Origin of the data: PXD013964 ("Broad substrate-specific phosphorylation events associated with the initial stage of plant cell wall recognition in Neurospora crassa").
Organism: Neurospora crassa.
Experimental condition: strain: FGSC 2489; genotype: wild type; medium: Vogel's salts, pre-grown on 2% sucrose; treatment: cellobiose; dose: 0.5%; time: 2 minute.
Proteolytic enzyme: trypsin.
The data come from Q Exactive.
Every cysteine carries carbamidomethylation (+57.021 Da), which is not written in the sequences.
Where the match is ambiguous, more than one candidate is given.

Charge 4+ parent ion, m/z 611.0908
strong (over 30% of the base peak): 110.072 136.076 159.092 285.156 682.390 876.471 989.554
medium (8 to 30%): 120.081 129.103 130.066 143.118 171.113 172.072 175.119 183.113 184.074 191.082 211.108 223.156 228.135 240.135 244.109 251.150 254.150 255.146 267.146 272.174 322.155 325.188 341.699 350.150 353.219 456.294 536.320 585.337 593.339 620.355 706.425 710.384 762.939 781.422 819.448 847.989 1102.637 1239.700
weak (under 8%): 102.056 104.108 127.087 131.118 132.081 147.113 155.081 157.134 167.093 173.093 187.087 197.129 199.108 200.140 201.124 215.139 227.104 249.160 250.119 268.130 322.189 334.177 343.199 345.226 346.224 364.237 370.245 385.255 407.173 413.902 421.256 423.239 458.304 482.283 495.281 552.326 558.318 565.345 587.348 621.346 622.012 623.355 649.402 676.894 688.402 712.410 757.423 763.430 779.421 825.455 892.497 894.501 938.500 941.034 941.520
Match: LNGLYWGLTALHLLGHPEALPR
How sure: 0.99
Modified residues: none
Molecular formula: C115H177N31O28
Monoisotopic mass: 2440.3379 Da
Error: -1.6 ppm
Matched intensity: 68%
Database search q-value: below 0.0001
Species: Neurospora crassa
Measured neutral mass: 2440.334 Da
Residues whose order the peaks leave open: L1-N2, L4-Y5, G7-L8
Annotated peaks:
immonium E: 102.06
immonium H: 110.07
immonium Y: 136.08
int. GL-28: 143.12
int. TA-18: 155.08
immonium W: 159.09
int. GL: 171.11
int. NG: 172.07
int. TA: 173.09
y_1: 175.12
int. LT-18: 197.13
int. PE-28: 199.11
a_2: 200.14
b_2-17: 211.11
int. LT: 215.14
int. LH-28: 223.16
int. PE: 227.10
b_2: 228.14
int. WG: 244.11
int. LH: 251.15
y_2-17: 255.15
b_3-18: 267.15
b_3-17: 268.13
y_2: 272.17
b_3: 285.16
int. YW-28: 322.16
int. ALH: 322.19
int. GLY: 334.18
y_6(2+): 341.70
int. GLTA: 343.20
int. YW: 350.15
int. LHL: 364.24
y_3: 385.26
int. YWG: 407.17
y_11(3+): 413.90
int. HLLG: 421.26
int. TALH: 423.24
y_4: 456.29
y_9(2+): 495.28
y_5: 585.34
y_11(2+): 620.36
y_12(2+): 676.89
y_6: 682.39
y_13(2+): 712.41
y_14(2+): 762.94
y_7: 819.45
y_16(2+): 847.99
y_8: 876.47
y_17(2+): 941.03
y_9: 989.55
y_10: 1102.64
y_11: 1239.70